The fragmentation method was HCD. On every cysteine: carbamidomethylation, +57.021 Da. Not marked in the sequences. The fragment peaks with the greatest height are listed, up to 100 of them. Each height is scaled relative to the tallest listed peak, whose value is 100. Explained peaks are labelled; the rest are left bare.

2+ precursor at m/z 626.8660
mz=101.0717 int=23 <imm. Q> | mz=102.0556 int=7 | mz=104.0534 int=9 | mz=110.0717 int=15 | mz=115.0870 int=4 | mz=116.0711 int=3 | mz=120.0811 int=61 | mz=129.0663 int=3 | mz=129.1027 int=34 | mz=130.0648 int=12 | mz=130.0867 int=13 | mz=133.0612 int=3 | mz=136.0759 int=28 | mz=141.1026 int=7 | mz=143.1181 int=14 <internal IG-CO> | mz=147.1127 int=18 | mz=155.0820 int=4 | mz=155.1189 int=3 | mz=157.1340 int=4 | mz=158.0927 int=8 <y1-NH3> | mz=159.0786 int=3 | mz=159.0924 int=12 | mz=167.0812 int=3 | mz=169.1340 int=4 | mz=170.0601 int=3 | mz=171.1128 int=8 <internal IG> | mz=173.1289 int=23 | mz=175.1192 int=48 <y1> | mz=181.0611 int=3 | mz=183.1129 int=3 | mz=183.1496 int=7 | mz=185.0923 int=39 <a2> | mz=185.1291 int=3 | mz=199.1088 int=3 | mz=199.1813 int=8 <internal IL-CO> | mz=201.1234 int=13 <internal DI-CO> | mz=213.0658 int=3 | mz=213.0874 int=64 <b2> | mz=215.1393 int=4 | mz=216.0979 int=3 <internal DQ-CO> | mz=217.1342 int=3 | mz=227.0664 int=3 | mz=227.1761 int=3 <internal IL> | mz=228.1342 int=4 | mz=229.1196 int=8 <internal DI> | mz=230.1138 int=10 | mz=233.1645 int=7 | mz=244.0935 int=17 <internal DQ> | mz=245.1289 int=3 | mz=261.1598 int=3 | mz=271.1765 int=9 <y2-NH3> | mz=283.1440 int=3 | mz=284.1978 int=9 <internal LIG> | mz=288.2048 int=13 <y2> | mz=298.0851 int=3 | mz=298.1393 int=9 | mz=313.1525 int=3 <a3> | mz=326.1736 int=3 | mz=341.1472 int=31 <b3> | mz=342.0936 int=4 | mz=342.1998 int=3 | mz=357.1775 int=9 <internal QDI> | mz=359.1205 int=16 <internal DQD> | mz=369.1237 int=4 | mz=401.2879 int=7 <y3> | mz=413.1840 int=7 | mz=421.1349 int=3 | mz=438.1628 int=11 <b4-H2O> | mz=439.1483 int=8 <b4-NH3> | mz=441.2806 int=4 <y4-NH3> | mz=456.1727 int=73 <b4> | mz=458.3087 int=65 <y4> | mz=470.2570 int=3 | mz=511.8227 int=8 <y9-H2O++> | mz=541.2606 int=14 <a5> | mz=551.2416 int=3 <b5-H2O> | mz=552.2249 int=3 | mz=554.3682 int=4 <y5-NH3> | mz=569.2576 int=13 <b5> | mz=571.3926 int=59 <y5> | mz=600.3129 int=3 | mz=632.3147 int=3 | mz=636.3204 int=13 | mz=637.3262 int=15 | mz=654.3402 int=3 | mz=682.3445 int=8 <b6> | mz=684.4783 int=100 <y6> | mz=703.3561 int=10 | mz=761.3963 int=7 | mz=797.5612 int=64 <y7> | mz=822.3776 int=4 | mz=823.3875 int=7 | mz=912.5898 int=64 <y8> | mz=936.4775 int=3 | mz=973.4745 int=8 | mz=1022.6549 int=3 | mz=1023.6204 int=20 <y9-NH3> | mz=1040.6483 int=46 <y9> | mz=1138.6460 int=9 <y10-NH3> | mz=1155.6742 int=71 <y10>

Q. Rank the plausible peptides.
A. PDQDILIGLLR
Confidence: firm

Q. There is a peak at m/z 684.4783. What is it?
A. Ion: y6. m/z: 684.4783. Corresponds to the last 6 residues (LIGLLR), charge 1+.

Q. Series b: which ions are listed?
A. b2, b3, b4, b5 and b6.

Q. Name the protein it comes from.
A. Elongator complex protein 3 (ELP3, Q9H9T3), residues 442 to 452.